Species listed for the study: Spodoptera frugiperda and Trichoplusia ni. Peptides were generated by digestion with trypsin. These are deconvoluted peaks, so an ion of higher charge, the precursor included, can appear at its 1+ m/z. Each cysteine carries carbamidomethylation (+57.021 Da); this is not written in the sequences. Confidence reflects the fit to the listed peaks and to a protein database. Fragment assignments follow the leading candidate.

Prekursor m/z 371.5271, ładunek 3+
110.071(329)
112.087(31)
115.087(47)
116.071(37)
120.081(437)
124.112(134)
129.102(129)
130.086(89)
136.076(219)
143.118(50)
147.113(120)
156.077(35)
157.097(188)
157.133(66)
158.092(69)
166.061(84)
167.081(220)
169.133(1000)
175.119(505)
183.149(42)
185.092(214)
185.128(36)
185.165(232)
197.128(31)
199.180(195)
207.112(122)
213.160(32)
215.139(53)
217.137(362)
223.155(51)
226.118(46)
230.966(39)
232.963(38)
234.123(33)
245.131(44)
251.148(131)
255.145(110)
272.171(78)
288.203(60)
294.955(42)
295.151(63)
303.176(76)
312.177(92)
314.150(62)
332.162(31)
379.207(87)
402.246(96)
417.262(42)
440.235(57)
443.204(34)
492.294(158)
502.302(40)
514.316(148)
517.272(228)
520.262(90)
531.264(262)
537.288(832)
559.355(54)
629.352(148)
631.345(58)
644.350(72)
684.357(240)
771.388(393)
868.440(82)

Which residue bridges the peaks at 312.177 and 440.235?
A residue mass of 128.059, that of glutamine (Q), matches the observed gap of 128.058.

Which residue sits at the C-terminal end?
Arginine, symbol R.

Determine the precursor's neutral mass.
Using (m/z − 1.00728) × 3, the mass is 1111.559 Da.

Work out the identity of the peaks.
  175.119 y1 +R
  312.177 y2 +H
  440.235 y3 +Q
  537.288 y4 +P
  684.357 y5 +F
  771.388 y6 +S
  868.440 y7 +P
  245.131 b2 +LM
  158.092 y1-NH3
  295.151 y2-NH3
  520.262 y4-NH3
  217.137 a2
  314.150 PSF-H2O internal
  332.162 PSF internal
  110.071 immonium H
  112.087 immonium R-NH3
  120.081 immonium F

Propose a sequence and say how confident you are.
#1 LMPSFPQHR (confident, 99%)